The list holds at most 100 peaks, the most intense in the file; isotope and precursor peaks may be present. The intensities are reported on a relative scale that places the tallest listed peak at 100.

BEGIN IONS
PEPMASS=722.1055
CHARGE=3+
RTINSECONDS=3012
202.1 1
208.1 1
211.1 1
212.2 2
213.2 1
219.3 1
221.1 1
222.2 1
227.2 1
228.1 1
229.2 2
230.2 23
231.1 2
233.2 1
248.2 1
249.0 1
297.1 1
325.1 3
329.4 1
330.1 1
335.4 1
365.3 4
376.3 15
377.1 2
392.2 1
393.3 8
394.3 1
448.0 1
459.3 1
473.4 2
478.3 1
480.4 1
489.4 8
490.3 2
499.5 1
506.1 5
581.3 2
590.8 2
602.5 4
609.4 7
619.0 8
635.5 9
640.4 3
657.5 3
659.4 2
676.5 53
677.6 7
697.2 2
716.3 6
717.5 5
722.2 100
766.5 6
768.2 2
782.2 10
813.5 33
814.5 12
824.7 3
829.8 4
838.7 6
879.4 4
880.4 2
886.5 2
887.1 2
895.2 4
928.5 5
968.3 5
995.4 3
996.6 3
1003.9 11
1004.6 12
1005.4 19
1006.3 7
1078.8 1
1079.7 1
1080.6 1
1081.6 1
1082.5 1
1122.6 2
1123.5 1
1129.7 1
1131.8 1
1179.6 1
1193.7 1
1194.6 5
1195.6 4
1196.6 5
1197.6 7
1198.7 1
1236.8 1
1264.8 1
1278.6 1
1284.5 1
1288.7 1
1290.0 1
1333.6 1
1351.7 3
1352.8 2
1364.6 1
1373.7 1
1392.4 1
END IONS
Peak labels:
y(1) 376.3
y(2) 489.4
y(3) 602.5
y(5) 813.5
y(6) 928.5
b(1) 393.3
b(3) 635.5
b(4) 766.5
b(5) 879.4
b(6) 2+ 619.0
b(7) 1351.7
b(7) 2+ 676.5
b(9) 2+ 782.2
b(10) 2+ 838.7
b(11) 2+ 895.2
a(1) 365.3
y(1) iso1 377.1
b(1) iso1 394.3
y(2) iso1 490.3
y(5) iso1 814.5
b(5) iso1 880.4
b(7) iso1 1352.8
ID: [TMT6plex]-YLEMLK[TMT6plex]DPNIIK[TMT6plex]
How sure: 99%
PTMs: a TMT 6/10/11-plex tag on the N-terminus, a TMT 6/10/11-plex tag on K6 and a TMT 6/10/11-plex tag on K12
Molecular formula: C92[13C]12H173N18[15N]3O25S
Matched intensity: 40%
Cleavages seen: 9 of 11
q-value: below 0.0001
Precursor neutral mass: 2163.295 Da

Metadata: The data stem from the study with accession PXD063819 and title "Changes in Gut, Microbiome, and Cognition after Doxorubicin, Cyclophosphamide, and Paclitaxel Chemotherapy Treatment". Sampled organism(s): Mus musculus. Enzymatic digestion was performed using trypsin. Note that the instrument was Orbitrap Eclipse. Fragment tolerance: 0.5 m/z.